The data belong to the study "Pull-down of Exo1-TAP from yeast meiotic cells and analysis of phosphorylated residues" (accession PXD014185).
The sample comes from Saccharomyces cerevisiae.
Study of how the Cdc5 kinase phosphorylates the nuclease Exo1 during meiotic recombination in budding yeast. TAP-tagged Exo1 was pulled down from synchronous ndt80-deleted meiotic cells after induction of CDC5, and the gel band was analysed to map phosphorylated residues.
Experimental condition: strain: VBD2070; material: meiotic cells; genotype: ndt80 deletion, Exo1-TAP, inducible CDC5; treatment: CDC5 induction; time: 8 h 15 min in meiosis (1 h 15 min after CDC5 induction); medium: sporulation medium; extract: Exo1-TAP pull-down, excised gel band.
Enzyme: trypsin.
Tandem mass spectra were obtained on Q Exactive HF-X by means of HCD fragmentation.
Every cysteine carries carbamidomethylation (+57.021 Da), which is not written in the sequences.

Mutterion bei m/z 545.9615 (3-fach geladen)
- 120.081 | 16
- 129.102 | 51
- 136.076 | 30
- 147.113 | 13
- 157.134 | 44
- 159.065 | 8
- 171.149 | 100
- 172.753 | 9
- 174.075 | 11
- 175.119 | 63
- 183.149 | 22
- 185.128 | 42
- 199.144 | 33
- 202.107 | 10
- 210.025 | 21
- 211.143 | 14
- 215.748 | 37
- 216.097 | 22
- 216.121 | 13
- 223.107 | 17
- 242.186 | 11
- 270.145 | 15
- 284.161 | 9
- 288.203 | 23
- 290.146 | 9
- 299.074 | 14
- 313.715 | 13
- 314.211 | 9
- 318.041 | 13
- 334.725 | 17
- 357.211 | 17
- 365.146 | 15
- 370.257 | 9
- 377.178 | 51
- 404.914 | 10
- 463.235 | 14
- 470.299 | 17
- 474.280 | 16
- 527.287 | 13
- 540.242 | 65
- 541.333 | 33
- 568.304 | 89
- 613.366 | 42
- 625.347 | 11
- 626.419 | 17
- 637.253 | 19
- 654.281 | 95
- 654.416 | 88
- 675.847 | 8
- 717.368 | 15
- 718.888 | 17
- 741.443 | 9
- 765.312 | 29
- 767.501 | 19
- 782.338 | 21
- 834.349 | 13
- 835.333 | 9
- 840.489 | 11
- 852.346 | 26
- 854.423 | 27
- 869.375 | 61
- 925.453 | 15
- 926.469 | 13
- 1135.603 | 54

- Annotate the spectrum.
  y1+ +R 175.12
y2+ +D 290.15
y3+ +S 377.18
y4+ +Y 540.24
y5+ +N 654.28
y6+ +Q 782.34
y7+ +S 869.38
b2+ +LA 185.13
b5+ +LKD 541.33
b6+ +I 654.42
b7+ +I 767.50
y5-NH3+ 637.25
y6-NH3+ 765.31
y7-NH3+ 852.35
y12-H2O++ 717.37
a2+ 157.13
a6+ 626.42
int. SQ 216.10
int. LK 242.19
int. LKD 357.21
int. NYS 365.15
int. LKDI 470.30
Y immonium 136.08

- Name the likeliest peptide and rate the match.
  LALKDIISQNYSDR, probability 0.99

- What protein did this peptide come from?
  Sporulation-specific protein 22 (SPO22, P40511), residues 474 to 487.